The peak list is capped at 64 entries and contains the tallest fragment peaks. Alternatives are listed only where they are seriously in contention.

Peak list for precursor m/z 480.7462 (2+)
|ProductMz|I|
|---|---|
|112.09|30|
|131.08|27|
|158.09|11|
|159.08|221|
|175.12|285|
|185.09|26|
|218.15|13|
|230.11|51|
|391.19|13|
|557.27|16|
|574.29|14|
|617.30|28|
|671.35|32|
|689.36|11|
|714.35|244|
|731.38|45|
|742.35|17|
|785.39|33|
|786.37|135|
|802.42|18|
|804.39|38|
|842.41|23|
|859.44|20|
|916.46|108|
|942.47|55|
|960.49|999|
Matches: {"TGAPSRTDR": 0.99}
Molecular formula: C37H65N15O15; Error: -0.6 ppm; Source protein: Enolase (eno, P37869); Protein positions: 391-399; Taxon: Bacillus subtilis; Precursor neutral mass: 959.478 Da; Order not shown by the fragments: P4-R6
Assigned peaks: 175.12 (y1), 391.19 (y3), 731.38 (y6), 802.42 (y7), 859.44 (y8), 159.08 (b2), 230.11 (b3), 671.35 (b7), 786.37 (b8), 158.09 (y1-NH3), 617.30 (y5-NH3), 714.35 (y6-NH3), 785.39 (y7-NH3), 842.41 (y8-NH3), 131.08 (a2), 960.49 (precursor), 185.09 (int PS), 557.27 (int PSRTD), 112.09 (immonium R-NH3)

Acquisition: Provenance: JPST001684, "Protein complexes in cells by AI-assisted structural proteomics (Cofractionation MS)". Sample source (organism): Bacillus subtilis subsp. subtilis str. 168. Sample details: strain: 168. Protease used: trypsin. Spectrometer: Q Exactive.